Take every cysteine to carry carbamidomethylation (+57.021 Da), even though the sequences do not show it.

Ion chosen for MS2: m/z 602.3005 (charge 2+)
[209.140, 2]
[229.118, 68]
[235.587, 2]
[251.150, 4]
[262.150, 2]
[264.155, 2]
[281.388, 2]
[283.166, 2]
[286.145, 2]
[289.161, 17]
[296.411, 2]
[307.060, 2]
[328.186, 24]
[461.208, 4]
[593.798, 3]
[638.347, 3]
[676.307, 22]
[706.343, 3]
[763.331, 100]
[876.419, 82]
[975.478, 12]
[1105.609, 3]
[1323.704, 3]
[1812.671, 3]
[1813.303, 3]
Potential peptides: {"DLVISSQGDNR": "almost certain"}
Elemental formula: C48H82N16O20
Precursor mass error: -2.2 ppm
Explained intensity: 88%
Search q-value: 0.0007
Neutral mass: 1202.586 Da
What each peak is:
ion	m/z
y(2) +NR	289.16
y(4) +GD	461.21
y(6) +SQ	676.31
y(7) +S	763.33
y(8) +I	876.42
y(9) +V	975.48
b(2) +DL	229.12
b(3) +V	328.19

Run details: The digestion used trypsin.